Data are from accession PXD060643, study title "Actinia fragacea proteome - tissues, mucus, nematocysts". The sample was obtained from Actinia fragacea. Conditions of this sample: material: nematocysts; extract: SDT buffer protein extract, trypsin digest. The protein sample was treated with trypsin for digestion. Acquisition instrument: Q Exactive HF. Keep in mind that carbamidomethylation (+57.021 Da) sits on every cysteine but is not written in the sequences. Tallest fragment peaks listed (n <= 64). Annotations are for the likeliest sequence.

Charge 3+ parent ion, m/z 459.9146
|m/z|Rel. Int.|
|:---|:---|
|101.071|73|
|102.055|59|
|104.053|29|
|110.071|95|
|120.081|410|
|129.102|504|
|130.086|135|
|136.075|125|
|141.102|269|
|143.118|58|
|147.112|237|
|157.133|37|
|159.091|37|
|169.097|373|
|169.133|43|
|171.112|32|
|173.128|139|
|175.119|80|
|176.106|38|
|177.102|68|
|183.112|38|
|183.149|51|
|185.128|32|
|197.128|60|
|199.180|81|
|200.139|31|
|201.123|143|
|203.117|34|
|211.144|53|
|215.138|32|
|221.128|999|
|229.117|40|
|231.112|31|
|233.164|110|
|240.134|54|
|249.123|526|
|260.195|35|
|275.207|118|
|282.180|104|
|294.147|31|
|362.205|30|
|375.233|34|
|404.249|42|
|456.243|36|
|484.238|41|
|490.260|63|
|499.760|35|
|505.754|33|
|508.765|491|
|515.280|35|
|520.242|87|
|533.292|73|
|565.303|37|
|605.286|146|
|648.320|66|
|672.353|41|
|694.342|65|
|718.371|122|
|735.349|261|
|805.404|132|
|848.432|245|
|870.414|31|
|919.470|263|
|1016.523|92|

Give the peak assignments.
m/z 147.112: y1
m/z 275.207: y2
m/z 404.249: y3
m/z 533.292: y4
m/z 648.320: y5
m/z 735.349: y6
m/z 848.432: y7
m/z 919.470: y8
m/z 1016.523: y9
m/z 508.765: y9++
m/z 565.303: y10++
m/z 249.123: b2
m/z 362.205: b3
m/z 129.102: y1-H2O
m/z 130.086: y1-NH3
m/z 515.280: y4-H2O
m/z 499.760: y9-H2O++
m/z 231.112: b2-H2O
m/z 221.128: a2
m/z 141.102: internal PA-CO
m/z 157.133: internal AL-CO
m/z 169.097: internal PA
m/z 173.128: internal LS-CO
m/z 183.112: internal LS-H2O
m/z 183.149: internal IP-CO
m/z 185.128: internal AL
m/z 201.123: internal LS
m/z 211.144: internal IP
m/z 282.180: internal IPA
m/z 484.238: internal PALSD
m/z 102.055: E immonium
m/z 120.081: F immonium

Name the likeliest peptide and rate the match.
TFIPALSDEEKK - very high, 99%